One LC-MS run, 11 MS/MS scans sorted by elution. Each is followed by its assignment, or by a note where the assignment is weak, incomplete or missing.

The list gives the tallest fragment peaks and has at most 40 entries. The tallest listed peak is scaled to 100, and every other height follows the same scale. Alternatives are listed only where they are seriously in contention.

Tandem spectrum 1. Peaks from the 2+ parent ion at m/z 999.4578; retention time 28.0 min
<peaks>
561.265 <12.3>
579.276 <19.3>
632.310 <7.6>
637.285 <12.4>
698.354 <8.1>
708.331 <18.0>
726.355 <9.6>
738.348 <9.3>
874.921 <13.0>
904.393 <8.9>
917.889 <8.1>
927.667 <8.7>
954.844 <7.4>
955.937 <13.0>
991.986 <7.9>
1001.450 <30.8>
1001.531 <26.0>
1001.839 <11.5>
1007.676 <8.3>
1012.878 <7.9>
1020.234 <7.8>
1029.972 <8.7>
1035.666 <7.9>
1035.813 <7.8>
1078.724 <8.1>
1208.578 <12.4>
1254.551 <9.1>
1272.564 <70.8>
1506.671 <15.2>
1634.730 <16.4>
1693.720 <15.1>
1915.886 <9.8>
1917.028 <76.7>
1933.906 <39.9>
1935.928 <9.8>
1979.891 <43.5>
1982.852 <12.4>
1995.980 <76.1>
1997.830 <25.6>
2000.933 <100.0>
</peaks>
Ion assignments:
- b5-H2O, 561.265
- b5, 579.276
- y6, 637.285
- a6, 698.354
- b6-H2O, 708.331
- b6, 726.355
- y7, 738.348
- b17-NH3++, 917.889
- y17++, 955.937
- y12-H2O, 1254.551
- y12, 1272.564
- y14, 1506.671
- y15, 1634.730
- b15, 1693.720
Proposed sequence: SYIQSFPN[+0.9840]QGHTM[+15.9949]NASAK
Estimated confidence: 0.45
Other possibilities: SYIQSFPNQ[+0.9840]GHTM[+15.9949]NASAK (prob. 0.40)
The site of the modification is ambiguous.
Measured neutral mass: 1996.901 Da

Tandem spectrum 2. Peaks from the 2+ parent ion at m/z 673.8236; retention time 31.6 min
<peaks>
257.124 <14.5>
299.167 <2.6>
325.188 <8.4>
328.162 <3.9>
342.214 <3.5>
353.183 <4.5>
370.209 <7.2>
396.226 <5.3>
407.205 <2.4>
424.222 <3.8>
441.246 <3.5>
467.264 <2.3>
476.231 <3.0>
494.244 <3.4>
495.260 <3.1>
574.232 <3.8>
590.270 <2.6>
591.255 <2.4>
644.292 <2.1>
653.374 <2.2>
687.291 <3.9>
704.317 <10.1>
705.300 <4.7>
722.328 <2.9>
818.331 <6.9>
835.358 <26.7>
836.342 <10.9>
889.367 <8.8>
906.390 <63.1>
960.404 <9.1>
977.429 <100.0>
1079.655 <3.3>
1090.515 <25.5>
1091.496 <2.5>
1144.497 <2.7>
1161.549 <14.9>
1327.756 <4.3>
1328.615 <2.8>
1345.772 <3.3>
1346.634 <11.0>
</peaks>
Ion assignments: none made
Proposed sequence: unassigned
Measured neutral mass: 1345.633 Da

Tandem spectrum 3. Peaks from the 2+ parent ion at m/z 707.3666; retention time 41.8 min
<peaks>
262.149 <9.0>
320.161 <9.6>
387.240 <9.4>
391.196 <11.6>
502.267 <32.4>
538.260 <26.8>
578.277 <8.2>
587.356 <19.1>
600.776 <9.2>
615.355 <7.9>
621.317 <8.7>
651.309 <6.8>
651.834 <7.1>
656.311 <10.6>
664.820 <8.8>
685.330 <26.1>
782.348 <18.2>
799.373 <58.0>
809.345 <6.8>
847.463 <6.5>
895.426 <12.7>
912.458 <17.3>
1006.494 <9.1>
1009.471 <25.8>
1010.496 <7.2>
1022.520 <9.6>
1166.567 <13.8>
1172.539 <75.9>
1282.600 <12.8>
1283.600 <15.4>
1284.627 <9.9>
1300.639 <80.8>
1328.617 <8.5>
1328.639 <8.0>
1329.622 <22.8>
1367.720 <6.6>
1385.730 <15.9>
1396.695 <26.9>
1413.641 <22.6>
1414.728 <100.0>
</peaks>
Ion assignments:
- y2, 262.149
- b3-H2O, 387.240
- y3, 391.196
- b4, 502.267
- y4, 538.260
- a5, 587.356
- b5, 615.355
- y5, 685.330
- y6-NH3, 782.348
- y6, 799.373
- y7-NH3, 895.426
- y7, 912.458
- b8-NH3, 1006.494
- y8, 1009.471
- y9, 1172.539
- y10-NH3, 1283.600
- y10, 1300.639
Proposed sequence: IKYN[-17.0265]INFFESR
Estimated confidence: 0.75
Measured neutral mass: 1412.719 Da

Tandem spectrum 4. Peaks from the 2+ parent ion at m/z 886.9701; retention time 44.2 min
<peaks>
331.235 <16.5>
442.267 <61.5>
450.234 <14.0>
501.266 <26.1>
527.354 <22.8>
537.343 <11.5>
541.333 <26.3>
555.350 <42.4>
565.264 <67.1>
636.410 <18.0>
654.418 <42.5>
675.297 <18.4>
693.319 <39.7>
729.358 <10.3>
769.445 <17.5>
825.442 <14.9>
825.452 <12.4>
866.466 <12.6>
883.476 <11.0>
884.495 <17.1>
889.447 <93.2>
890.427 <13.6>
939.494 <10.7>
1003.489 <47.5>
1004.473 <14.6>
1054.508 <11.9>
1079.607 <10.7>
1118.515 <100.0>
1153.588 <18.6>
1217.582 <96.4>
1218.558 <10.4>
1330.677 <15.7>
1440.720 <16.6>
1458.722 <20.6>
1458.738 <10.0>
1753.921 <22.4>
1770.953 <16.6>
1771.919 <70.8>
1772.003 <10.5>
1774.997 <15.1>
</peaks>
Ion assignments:
- b4, 442.267
- y4, 450.234
- y5-CH4SO, 501.266
- a5, 527.354
- b5-H2O, 537.343
- b5, 555.350
- y5, 565.264
- b6-H2O, 636.410
- b6, 654.418
- y6, 693.319
- b7, 769.445
- y8-CH4SO, 825.442
- b8-NH3, 866.466
- b8, 883.476
- y8, 889.447
- y9-CH4SO, 939.494
- y9, 1003.489
- b10, 1079.607
- y10, 1118.515
- y11-CH4SO, 1153.588
- y11, 1217.582
- y12, 1330.677
- y13-H2O, 1440.720
- y13, 1458.722
- precursor, 1771.919
Proposed sequence: LSLQIVDNPVQN[+0.9840]GM[+15.9949]VK selected as M+1
Estimated confidence: 0.90
Calculated monoisotopic mass: 1770.9186 Da
Cleavages seen: 9 of 15
Measured neutral mass: 1771.926 Da (M+1 peak)
Residues whose order the peaks leave open: L1-L3, P9-V10, G13-K16

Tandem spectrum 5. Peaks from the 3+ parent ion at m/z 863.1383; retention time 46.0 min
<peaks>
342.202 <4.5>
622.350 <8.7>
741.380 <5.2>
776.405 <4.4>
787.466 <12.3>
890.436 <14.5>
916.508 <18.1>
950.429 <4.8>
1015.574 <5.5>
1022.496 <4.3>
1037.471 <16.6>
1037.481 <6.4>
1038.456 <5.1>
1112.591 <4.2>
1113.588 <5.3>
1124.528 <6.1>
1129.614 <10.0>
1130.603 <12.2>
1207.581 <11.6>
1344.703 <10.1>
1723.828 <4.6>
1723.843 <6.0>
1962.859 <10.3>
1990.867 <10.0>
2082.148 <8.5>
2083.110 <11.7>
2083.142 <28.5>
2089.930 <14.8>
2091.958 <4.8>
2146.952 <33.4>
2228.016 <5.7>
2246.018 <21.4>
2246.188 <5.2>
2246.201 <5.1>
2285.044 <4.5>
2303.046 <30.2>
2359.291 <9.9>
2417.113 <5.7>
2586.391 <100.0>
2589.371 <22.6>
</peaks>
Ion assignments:
- b3, 342.202
- y11++, 622.350
- y7, 787.466
- y8, 916.508
- y9, 1015.574
- y10-H2O, 1112.591
- y10-H2O isotope, 1113.588
- y10, 1130.603
- b12, 1344.703
- y19, 2083.142
- y20, 2246.188
- y21, 2359.291
Proposed sequence: LDIYPTKVEGQ[+0.9840]VIN[+0.9840]VEGNDKILK
Estimated confidence: 0.65
Other possibilities: LDIYPTKVEGQVIN[+0.9840]VEGNDKILK selected as M+1 (prob. 0.10); LDIYPTKVEGQ[+0.9840]VINVEGNDKILK selected as M+1 (prob. 0.05)
Deamidation and a 13C precursor both add about 1 Da.
Measured neutral mass: 2586.393 Da

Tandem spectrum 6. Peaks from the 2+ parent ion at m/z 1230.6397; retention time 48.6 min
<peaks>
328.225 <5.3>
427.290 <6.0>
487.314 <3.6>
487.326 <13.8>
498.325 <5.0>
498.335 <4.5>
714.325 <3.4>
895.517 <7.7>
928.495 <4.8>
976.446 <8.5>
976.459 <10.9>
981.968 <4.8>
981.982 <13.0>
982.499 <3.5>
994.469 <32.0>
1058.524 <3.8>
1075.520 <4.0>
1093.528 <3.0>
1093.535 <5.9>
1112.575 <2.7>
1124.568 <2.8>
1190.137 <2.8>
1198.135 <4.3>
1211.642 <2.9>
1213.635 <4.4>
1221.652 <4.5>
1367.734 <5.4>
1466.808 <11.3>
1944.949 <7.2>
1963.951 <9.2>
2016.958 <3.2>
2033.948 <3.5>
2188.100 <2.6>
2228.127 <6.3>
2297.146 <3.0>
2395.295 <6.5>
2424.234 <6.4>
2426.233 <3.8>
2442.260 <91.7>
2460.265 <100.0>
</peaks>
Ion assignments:
- b3, 328.225
- b4, 427.290
- y4, 487.326
- b5, 498.325
- b9, 895.517
- y18++, 981.982
- y8, 994.469
- y20-NH3++, 1058.524
- y9, 1093.535
- b11, 1112.575
- b12, 1211.642
- precursor-H2O++, 1221.652
- b14, 1367.734
- b15, 1466.808
- y18-H2O, 1944.949
- y19-NH3, 2016.958
- y19, 2033.948
- y21-H2O, 2228.127
- b22-NH3, 2297.146
- precursor, 2460.265
Proposed sequence: TLIVAPQTAGC[+57.0215]VGVVPMQC[+47.9847]LQVK
Estimated confidence: 0.30
Measured neutral mass: 2459.265 Da

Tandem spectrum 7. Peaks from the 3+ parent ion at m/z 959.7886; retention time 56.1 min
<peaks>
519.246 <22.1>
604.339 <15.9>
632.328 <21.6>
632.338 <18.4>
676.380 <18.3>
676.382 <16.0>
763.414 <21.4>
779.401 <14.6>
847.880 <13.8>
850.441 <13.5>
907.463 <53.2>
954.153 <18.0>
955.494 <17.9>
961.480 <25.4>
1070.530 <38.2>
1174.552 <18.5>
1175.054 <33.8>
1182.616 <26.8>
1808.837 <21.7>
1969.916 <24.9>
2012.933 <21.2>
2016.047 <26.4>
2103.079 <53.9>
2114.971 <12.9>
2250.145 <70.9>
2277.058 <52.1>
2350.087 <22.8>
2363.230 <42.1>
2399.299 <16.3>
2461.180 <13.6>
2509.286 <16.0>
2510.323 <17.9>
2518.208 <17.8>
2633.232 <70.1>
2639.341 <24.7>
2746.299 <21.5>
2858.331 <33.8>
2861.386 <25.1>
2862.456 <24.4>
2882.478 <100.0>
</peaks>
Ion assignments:
- y6, 676.380
- y7, 763.414
- b15++, 847.880
- y8, 850.441
- y9, 907.463
- y10, 1070.530
- y21++, 1174.552
- y21++ isotope, 1175.054
- b19, 2114.971
- y20, 2277.058
- y22, 2461.180
- y23, 2518.208
- y24, 2633.232
- y25, 2746.299
Proposed sequence: MLN[+0.9840]GLAYVSYHTNDNLYGSSPYGALR
Estimated confidence: 0.80
Measured neutral mass: 2876.344 Da

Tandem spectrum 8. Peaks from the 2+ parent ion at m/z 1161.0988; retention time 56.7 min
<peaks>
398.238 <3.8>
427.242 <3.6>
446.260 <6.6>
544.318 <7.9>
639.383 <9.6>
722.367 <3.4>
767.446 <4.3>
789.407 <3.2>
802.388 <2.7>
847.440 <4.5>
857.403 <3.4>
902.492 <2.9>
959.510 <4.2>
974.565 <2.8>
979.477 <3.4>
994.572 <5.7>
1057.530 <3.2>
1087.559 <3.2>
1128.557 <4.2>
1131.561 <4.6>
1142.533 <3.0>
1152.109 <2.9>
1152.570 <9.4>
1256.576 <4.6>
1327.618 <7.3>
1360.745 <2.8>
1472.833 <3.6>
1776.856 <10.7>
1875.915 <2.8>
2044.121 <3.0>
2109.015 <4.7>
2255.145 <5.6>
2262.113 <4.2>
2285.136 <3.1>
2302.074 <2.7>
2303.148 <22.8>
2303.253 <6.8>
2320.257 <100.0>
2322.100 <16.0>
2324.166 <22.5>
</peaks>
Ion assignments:
- b4, 398.238
- y4, 446.260
- b6, 639.383
- y6, 722.367
- b7, 767.446
- y8, 979.477
- b9, 994.572
- y9, 1142.533
- precursor-NH3++, 1152.570
- y10, 1256.576
- y11, 1327.618
- b16, 1875.915
- y18, 2109.015
Proposed sequence: VLNALQQNIANYEQQ[+0.9840]FGEIK
Estimated confidence: 0.85
Other possibilities: VLNALQQNIANYEQ[+0.9840]QFGEIK (prob. 0.10)
The site of the modification is ambiguous.
Calculated monoisotopic mass: 2320.1699 Da
Error: +5.7 ppm
Cleavages seen: 10 of 19
Measured neutral mass: 2320.183 Da
Residues whose order the peaks leave open: V1-L2, N3-A4, L5-Q6, N8-I9, E13-Q14, Q15-F16, G17-K20

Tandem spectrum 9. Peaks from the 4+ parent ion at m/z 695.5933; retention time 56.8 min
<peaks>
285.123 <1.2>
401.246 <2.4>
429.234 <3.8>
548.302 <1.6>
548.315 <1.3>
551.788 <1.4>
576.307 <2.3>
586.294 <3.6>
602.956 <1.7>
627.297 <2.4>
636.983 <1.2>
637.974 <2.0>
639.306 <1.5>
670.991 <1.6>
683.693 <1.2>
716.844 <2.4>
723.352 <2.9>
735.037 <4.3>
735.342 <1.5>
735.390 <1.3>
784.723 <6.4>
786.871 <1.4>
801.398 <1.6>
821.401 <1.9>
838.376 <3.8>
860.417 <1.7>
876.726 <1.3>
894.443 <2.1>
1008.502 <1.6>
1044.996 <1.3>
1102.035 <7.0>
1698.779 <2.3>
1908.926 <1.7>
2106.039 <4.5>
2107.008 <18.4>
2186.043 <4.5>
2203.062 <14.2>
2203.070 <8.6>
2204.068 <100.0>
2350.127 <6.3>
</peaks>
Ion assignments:
- b4, 429.234
- a5, 548.315
- b5, 576.307
- y4, 586.294
- y15+++, 636.983
- y11++, 716.844
- y5, 723.352
- y6, 838.376
- y8, 1008.502
- y17-H2O++, 1044.996
- y13, 1698.779
- y15, 1908.926
- y17, 2107.008
- y18-H2O, 2186.043
- y18, 2204.068
Proposed sequence: VSLEFPPTPIHQ[+0.9840]YFNGIDHFYTR
Estimated confidence: 0.50
Other possibilities: VSLEFPPTPIHQYFNGIDHFYTR selected as M+1 (prob. 0.20); VSLEFPPTPIHQYFN[+0.9840]GIDHFYTR (prob. 0.15)
Measured neutral mass: 2778.344 Da

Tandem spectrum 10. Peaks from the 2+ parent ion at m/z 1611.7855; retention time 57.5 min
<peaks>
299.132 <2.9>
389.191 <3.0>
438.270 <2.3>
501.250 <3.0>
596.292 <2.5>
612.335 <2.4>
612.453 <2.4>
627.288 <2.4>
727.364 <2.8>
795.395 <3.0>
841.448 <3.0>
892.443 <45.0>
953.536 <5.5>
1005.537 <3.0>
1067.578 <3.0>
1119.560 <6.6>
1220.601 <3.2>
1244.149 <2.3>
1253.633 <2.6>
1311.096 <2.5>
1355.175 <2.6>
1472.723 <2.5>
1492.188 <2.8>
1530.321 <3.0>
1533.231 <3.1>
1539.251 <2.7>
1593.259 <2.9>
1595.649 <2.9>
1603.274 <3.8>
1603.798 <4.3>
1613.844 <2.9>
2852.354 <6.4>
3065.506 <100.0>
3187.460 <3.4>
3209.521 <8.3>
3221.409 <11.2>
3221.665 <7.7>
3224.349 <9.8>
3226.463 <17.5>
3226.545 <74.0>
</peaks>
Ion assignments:
- b5, 612.335
- b6, 727.364
- y7, 795.395
- y8, 892.443
- b8, 953.536
- y9, 1005.537
- b9, 1067.578
- y10, 1119.560
- b11, 1253.633
- precursor-NH3++, 1603.274
- y27, 2852.354
Proposed sequence: IEQQIN[+0.9840]ILNADFAGTNSDASNIPSEFDAVK
Estimated confidence: 0.70
Other possibilities: IEQQ[+0.9840]INILNADFAGTNSDASNIPSEFDAVK (prob. 0.15)
The site of the modification is ambiguous.
Measured neutral mass: 3221.556 Da

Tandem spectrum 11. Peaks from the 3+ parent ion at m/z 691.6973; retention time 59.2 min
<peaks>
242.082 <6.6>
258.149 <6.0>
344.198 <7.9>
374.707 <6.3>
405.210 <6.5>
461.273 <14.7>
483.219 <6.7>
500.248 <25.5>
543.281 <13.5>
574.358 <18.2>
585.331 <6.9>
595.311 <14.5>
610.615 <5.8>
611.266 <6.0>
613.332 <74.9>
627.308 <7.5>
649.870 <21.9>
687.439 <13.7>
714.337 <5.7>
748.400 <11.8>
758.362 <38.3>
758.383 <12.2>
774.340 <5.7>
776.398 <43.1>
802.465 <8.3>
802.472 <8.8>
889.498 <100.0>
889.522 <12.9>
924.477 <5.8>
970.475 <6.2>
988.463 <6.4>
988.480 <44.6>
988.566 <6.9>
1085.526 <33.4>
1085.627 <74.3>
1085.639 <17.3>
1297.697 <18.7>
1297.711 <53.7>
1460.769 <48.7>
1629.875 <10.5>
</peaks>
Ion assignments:
- b3-NH3, 242.082
- y4, 461.273
- b5-NH3, 483.219
- b5, 500.248
- y5, 574.358
- b6-H2O, 595.311
- int(PN[+0.9840]PVSD), 611.266
- b6, 613.332
- y6, 687.439
- a7, 748.400
- b7-H2O, 758.383
- b7, 776.398
- y7, 802.465
- y8, 889.498
- b9-H2O, 970.475
- b9, 988.480
- y9, 988.566
- b10, 1085.526
- y10, 1085.627
- y12, 1297.697
- y13, 1460.769
Proposed sequence: NSGIQIYPN[+0.9840]PVSDILNVTK
Estimated confidence: 0.98
Calculated monoisotopic mass: 2072.0790 Da
Error: -4.3 ppm
Cleavages seen: 10 of 18
Measured neutral mass: 2072.070 Da
Residues whose order the peaks leave open: N1-Q5, P8-N9, N16-K19

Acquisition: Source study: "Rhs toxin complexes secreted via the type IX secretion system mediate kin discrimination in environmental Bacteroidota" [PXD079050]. The biological material was derived from Chryseobacterium nematophagum. Conditions of this sample: material: culture supernatant (secreted proteins); genotype: wild type; time: overnight culture; extract: TCA precipitation. Protease for the digest: trypsin. The instrument used was timsTOF HT.